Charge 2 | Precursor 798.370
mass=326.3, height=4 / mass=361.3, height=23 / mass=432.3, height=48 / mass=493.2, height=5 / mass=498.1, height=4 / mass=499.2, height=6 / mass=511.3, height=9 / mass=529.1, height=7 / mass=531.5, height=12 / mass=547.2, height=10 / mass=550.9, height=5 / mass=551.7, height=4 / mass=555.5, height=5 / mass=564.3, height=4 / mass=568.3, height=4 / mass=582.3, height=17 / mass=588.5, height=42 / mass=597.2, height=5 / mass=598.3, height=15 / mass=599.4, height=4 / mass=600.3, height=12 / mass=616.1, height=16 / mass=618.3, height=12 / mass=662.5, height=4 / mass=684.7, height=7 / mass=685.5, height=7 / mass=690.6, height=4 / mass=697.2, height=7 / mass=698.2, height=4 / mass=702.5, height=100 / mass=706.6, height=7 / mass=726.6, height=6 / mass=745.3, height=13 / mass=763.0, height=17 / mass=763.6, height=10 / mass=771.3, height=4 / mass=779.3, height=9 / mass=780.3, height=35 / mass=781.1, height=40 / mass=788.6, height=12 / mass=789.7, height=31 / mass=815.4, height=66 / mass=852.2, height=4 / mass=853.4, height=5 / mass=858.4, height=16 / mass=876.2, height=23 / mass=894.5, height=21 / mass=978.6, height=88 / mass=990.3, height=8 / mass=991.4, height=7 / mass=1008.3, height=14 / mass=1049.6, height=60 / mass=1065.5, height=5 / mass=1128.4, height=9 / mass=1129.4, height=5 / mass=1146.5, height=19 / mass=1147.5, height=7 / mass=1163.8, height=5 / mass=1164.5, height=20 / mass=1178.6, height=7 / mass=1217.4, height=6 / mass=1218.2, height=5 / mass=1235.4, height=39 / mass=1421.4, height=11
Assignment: GSTDGEAYINGVAGER, near certain, 99%
Modifications: none
Calculated monoisotopic mass: 1594.7223 Da
Matched intensity: 66%
Bonds covered: 9 of 15
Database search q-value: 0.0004
Organism: Anaerotignum neopropionicum
Neutral mass: 1594.725 Da
Termini: one end was not made by the enzyme
Order not fixed by the main ion series: G1-S2, T3-G5, A13-R16
Interpreted peaks: y4 at 432.3; y5 at 531.5; y6 at 588.5; y7 at 702.5; y8 at 815.4; y9 at 978.6; y10 at 1049.6; y11 at 1178.6; y14++ at 726.6; b6 at 547.2; b7 at 618.3; b8 at 781.1; b9 at 894.5; b10 at 1008.3; b11 at 1065.5; b12 at 1164.5; y7-NH3 at 685.5; b6-H2O at 529.1; b7-H2O at 600.3; b12-H2O at 1146.5; y3 or b4 at 361.3; y12 or b13 at 1235.4; precursor-H2O++ at 789.7

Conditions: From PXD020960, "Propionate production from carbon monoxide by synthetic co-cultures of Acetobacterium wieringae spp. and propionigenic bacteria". Species listed for the study: Acetobacterium wieringae and Anaerotignum neopropionicum DSM 3847. The sample: strain: Acetobacterium wieringae strain JM + Anaerotignum neopropionicum DSM 3847; material: cell pellet; treatment: carbon monoxide with 20 mM acetate; medium: basal medium with 1 mM formate, 0.1 g/L yeast extract, 20 mM acetate, CO/N2/CO2 (50:30:20) headspace; time: day 15; extract: SDS lysate, in-gel trypsin digest; fraction: gel slice 1. Digestion protease: trypsin. The fragmentation method was CID, and the measurements were made on LTQ Orbitrap. Fragment masses are of low resolution, good to about 0.5 m/z.